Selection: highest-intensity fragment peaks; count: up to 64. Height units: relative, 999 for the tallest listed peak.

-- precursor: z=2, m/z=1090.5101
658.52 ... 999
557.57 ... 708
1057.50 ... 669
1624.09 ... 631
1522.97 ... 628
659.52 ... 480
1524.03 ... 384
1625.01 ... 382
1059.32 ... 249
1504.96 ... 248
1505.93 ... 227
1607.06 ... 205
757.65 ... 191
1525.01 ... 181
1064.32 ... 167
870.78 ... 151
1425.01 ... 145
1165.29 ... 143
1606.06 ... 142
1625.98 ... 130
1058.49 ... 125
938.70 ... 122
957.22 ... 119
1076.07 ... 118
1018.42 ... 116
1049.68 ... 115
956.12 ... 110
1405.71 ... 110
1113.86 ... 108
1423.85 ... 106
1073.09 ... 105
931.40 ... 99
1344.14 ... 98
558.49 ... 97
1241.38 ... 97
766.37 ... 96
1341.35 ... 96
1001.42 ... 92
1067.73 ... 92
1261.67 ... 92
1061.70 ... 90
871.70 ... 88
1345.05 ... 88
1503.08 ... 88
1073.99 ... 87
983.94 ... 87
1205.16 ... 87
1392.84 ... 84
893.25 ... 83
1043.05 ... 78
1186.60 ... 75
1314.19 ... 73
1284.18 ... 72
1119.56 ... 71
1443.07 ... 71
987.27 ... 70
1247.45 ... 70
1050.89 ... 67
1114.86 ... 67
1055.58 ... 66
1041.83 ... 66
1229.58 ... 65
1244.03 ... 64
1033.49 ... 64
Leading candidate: DVYGEDSATEDQLVTPWVR
Reliability: 0.99
PTMs: none | Bonds covered: 10 of 18
Fragment annotation:
| m/z | ion |
|---|---|
| 557.57 | y4 |
| 558.49 | y4 M+1 |
| 658.52 | y5 |
| 659.52 | y5 M+1 |
| 757.65 | y6 |
| 766.37 | b7 |
| 870.78 | y7 |
| 871.70 | y7 M+1 |
| 938.70 | b9 |
| 983.94 | y17 2+ |
| 1033.49 | y18 2+ |
| 1049.68 | b10-H2O |
| 1067.73 | b10 |
| 1113.86 | y9 |
| 1114.86 | y9 M+1 |
| 1344.14 | y11 |
| 1345.05 | y11 M+1 |
| 1405.71 | b13-H2O |
| 1423.85 | b13 |
| 1504.96 | b14-H2O |
| 1505.93 | b14-H2O M+1 |
| 1522.97 | b14 |
| 1524.03 | b14 M+1 |
| 1606.06 | b15-H2O |
| 1624.09 | b15 |
| 1625.01 | b15 M+1 |

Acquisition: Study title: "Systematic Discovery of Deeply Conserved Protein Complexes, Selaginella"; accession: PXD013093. The sample under study is from Selaginella moellendorffii. Sample details: run type: fraction series; material: green tissue; extract: native protein extract, size exclusion chromatography; fraction: SEC fraction 03. The proteins underwent trypsin digestion. Spectra from Orbitrap Fusion Lumos. MS2 resolution: low (0.5 m/z tolerance).